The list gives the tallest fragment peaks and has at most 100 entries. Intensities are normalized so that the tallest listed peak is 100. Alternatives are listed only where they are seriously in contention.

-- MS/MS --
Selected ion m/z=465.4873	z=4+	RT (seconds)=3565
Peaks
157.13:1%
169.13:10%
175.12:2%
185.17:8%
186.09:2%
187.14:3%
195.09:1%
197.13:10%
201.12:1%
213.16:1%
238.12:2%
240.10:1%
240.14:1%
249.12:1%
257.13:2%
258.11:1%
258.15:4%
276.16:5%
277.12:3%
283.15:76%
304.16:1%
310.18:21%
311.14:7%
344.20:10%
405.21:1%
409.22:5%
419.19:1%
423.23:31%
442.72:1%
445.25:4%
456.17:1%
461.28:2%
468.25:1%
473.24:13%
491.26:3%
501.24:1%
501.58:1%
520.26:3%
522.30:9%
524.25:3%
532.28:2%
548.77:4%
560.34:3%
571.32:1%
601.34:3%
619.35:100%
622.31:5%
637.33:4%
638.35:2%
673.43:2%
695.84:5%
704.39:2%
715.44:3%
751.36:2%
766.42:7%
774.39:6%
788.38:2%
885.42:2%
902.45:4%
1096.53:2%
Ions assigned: 175.12 y1 | 185.17 a2 | 213.16 b2 | 409.22 y3 | 442.72 y7-18^2 | 520.26 y8^2 | 524.25 y4 | 548.77 y9^2 | 622.31 y10^2 | 637.33 y5 | 695.84 y11^2 | 751.36 y12-17^2 | 774.39 y6 | 788.38 y13^2 | 885.42 y7-17 | 902.45 y7 | 1096.53 y9
Leading candidate: VIAGQFFGHQHLDSFR
Est. probability: 90%
Elemental formula: C86H123N25O22; Bond coverage: 12 of 15; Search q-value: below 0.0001; Neutral mass: 1857.920 Da; Stretches of unproven order: V1-I2, G4-Q5, S14-F15
Looks chimeric with: YFPVFEK (2+, m/z 465.24): 276.16 y2 | 311.14 b2 | 423.23 y3 | 522.30 y4 | 619.35 y5 | 766.42 y6

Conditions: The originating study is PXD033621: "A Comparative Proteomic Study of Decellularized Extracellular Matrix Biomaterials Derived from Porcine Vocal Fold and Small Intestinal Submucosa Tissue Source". The sample was prepared from Sus scrofa. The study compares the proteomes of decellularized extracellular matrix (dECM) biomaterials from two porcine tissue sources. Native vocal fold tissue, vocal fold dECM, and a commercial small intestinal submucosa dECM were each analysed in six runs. Digested with trypsin. The experiment used Orbitrap Fusion as its mass spectrometer.